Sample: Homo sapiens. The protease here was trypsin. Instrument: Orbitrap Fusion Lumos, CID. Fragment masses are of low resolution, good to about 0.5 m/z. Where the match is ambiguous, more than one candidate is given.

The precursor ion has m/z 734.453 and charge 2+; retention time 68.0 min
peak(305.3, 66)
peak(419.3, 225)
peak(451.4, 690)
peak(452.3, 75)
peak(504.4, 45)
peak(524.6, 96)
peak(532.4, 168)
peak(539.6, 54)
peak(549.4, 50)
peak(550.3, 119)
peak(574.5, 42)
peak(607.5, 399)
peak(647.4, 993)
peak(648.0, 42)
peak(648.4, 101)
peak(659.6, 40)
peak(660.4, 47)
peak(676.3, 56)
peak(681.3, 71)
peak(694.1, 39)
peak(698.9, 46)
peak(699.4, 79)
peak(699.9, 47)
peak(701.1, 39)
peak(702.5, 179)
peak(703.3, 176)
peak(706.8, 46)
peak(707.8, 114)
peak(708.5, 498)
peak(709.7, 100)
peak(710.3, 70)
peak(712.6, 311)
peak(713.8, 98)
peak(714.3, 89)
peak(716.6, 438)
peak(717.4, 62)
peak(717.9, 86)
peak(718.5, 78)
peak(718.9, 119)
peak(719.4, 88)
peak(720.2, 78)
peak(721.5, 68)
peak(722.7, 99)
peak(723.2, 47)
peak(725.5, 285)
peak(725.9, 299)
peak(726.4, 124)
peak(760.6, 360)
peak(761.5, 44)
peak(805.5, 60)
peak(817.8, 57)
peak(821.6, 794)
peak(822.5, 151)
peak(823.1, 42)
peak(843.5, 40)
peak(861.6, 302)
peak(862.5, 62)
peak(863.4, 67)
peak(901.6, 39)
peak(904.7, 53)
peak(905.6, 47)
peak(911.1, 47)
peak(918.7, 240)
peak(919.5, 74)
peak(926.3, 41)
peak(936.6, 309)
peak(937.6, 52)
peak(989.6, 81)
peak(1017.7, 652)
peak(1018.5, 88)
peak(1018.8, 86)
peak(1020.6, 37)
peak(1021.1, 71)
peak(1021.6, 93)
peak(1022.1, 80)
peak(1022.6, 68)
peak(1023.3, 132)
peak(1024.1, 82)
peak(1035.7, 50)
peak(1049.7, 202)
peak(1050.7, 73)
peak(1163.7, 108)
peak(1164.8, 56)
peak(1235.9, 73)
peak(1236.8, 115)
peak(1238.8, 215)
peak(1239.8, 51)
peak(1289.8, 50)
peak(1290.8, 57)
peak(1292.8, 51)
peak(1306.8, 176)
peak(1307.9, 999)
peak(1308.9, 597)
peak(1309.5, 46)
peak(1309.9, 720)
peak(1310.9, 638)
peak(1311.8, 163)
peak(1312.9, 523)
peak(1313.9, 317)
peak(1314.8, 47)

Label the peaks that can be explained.
419.3 is b1 | 451.4 is y1 | 452.3 is y1 iso1 | 504.4 is a2 | 532.4 is b2 | 550.3 is y2 | 607.5 is y3 | 647.4 is b3 | 708.5 is y4 | 709.7 is y4 iso1 | 725.5 is prec-H2O²⁺ | 760.6 is b4 | 761.5 is b4 iso1 | 821.6 is y5 | 822.5 is y5 iso1 | 843.5 is b5-H2O | 861.6 is b5 | 862.5 is b5 iso1 | 901.6 is b6-NH3 | 918.7 is b6 or y6-H2O | 936.6 is y6 | 937.6 is y6 iso1 | 989.6 is a7 | 1017.7 is b7 | 1049.7 is y7 | 1050.7 is y7 iso1

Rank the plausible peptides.
1. [+304.2071]-NLDITGVK[+304.2071] (99%)

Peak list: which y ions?
y1, y2, y3, y4, y5, y6 and y7.

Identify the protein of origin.
SAFB-like transcription modulator (SLTM, Q9NWH9), residues 38 to 45.